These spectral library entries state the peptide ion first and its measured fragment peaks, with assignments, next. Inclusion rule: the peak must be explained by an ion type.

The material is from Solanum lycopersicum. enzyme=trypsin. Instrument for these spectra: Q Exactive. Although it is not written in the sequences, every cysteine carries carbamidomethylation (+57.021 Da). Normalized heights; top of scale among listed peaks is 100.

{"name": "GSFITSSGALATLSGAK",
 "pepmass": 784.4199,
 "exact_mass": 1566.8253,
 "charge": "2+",
 "mz": [120.081, 129.102, 130.086, 147.113, 155.082, 173.092, 187.144, 197.129, 201.124, 215.139, 218.150, 233.165, 235.108, 242.149, 261.160, 264.135, 274.118, 275.172, 292.129, 344.196, 362.204, 377.220, 405.214, 475.287, 478.263, 506.260, 576.338, 629.853, 647.372, 760.456, 831.493, 888.517, 975.547, 1044.564, 1062.580, 1145.611, 1163.627, 1276.716],
 "intensity": [100, 5, 4, 9, 2, 2, 2, 2, 2, 12, 2, 16, 2, 2, 6, 2, 72, 8, 35, 2, 24, 10, 5, 15, 2, 5, 17, 2, 22, 18, 12, 36, 34, 6, 58, 10, 78, 8],
 "ann": ["imm F", "y1-H2O", "y1-NH3", "y1", "internal-AT-H2O", "internal-AT", "internal-IT-CO", "internal-IT-H2O", "y2-NH3", "internal-IT", "y2", "internal-FI-CO", "internal-SF", "internal-GAL", "internal-FI", "a3", "b3-H2O", "y3", "b3", "y4-H2O", "y4", "a4", "b4", "y5", "a5", "b5", "y6", "y14-H2O²⁺", "y7", "y8", "y9", "y10", "y11", "y12-H2O", "y12", "y13-H2O", "y13", "y14"]}
Posterior probability: 99%

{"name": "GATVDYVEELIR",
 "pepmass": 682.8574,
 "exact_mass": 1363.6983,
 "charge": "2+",
 "mz": [136.076, 173.129, 175.119, 201.124, 212.103, 230.113, 311.172, 316.150, 530.331, 659.371, 758.440, 921.503, 1036.529, 1135.602],
 "intensity": [37, 19, 20, 13, 26, 25, 8, 6, 5, 35, 33, 46, 100, 24],
 "ann": ["imm Y", "internal-TV-CO", "y1", "internal-TV", "b3-H2O", "b3", "b4-H2O", "internal-TVD", "y4", "y5", "y6", "y7", "y8", "y9"]}
Posterior probability: 99%

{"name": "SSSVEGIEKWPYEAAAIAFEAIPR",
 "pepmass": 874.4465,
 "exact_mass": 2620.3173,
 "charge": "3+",
 "mz": [120.081, 136.076, 157.134, 159.092, 175.119, 185.129, 201.124, 229.120, 233.129, 240.135, 244.093, 255.145, 258.144, 261.124, 272.172, 343.162, 385.254, 390.167, 419.193, 456.293, 461.205, 472.201, 490.215, 585.339, 732.404, 782.368, 803.441, 844.409, 853.418, 916.527, 987.561, 1058.599, 1074.521, 1103.531, 1129.633, 1258.672, 1518.787],
 "intensity": [22, 14, 5, 27, 22, 5, 4, 5, 10, 16, 19, 10, 8, 10, 45, 15, 17, 12, 4, 24, 10, 5, 4, 18, 54, 10, 100, 4, 12, 48, 43, 25, 5, 19, 20, 10, 29],
 "ann": ["imm F", "imm Y", "internal-AI-CO", "imm W", "y1", "internal-AI", "internal-VE-CO", "internal-VE", "internal-PY-CO", "internal-EK-H2O", "b3-H2O", "y2-NH3", "internal-EK", "internal-PY", "y2", "b4-H2O", "y3", "internal-PYE", "internal-AFEA", "y4", "internal-PYEA", "b5-H2O", "b5", "y5", "y6", "b14²⁺", "y7", "b16-H2O²⁺", "b16²⁺", "y8", "y9", "y10", "b20-H2O²⁺", "b10", "y11", "y12", "y14"]}
Posterior probability: 99%